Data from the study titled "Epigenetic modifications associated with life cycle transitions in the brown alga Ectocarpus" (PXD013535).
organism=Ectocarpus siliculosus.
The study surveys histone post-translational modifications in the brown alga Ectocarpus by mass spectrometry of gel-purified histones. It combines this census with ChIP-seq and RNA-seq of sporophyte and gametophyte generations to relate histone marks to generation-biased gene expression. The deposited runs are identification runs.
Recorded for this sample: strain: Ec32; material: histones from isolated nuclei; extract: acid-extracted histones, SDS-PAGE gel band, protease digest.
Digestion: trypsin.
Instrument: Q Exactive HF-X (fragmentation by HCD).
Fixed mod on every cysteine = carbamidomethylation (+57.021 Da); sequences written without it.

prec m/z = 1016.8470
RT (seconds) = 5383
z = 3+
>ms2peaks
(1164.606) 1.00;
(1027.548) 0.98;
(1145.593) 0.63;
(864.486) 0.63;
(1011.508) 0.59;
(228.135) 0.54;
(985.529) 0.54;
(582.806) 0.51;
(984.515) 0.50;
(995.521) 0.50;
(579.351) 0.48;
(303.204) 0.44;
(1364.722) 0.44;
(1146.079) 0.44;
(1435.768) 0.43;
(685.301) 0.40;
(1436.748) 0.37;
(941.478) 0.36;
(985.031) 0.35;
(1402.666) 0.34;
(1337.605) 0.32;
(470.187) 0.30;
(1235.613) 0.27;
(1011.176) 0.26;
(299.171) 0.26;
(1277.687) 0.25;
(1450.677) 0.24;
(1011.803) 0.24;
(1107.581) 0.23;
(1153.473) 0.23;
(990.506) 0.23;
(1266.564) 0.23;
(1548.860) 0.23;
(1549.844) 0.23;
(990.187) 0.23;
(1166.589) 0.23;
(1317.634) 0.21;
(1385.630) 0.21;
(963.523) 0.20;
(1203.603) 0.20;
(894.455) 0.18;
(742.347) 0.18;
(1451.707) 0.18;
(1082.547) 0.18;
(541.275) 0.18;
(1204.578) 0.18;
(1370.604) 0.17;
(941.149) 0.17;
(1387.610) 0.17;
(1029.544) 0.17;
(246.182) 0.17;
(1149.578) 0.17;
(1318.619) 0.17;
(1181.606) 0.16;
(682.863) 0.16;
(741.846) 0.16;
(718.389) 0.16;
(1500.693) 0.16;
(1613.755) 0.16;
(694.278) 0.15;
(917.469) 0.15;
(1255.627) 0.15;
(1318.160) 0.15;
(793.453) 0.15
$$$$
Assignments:
b2 228.135
y2 246.182
b3 299.171
y3 303.204
b5 541.275
y5 579.351
y10^2+ 582.806
y12^2+ 682.863
b12-18^2+ 685.301
y13^2+ 718.389
b13-18^2+ 741.846
b13-17^2+ 742.347
y7 793.453
y8 864.486
precursor-64^3+ 995.521
precursor-17^3+ 1011.176
b18^2+ 1011.508
y9 1027.548
y20^2+ 1107.581
y10 1164.606
b22^2+ 1235.613
y11 1277.687
y12 1364.722
b12 1387.610
y13 1435.768
b26^2+ 1451.707
b13 1500.693
y14 1548.860
b14 1613.755
Possible peptides:
#1 NIANQFM[Oxidation]HNDVSILASLHYAVDYLGVK (firm)
Formula: C137H210N36O41S
Calculated mass: 3047.5175 Da
Precursor mass error: +0.6 ppm
Backbone bonds with an ion: 17 of 26
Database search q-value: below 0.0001
Order taken from the database: N1-I2, N4-Q5, F6-M7, H8-S12, V21-D22, Y23-L24